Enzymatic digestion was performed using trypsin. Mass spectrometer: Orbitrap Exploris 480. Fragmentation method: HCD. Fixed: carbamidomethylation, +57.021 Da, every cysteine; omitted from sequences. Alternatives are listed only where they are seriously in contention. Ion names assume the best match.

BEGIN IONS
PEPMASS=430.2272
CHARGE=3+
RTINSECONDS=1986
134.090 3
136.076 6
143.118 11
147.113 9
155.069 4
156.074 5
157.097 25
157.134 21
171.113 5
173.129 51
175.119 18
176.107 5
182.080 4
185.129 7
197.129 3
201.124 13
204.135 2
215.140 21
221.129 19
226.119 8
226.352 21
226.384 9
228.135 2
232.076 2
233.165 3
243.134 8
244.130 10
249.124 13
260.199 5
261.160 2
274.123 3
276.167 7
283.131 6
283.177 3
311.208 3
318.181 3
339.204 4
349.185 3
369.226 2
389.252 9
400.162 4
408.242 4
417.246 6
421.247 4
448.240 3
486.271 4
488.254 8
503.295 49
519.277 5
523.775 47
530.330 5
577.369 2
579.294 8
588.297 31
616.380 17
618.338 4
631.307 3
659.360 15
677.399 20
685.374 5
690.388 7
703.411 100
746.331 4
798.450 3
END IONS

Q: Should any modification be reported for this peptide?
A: None.

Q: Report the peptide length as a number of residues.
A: 10 amino acid residues.

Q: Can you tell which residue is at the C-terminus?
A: Arginine [R].

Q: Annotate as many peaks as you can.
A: y1 +R at 175.119, y6++ at 408.242, y7++ +C at 488.254, y8++ +A at 523.775, y9++ +E at 588.297, b2 +LE at 243.134, y6-NH3 at 798.450, y9-H2O++ at 579.294, a2 at 215.140

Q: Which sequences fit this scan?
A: LEACLEELRR
How sure: 0.99
Other contenders: none close
Probable second peptide in the scan: GVSLNLTR/2 at m/z 430.25, with b2 at 157.097, b3 at 244.130, y2 at 276.167, y3 at 389.252, y4 at 503.295, y5 at 616.380, y6 at 703.411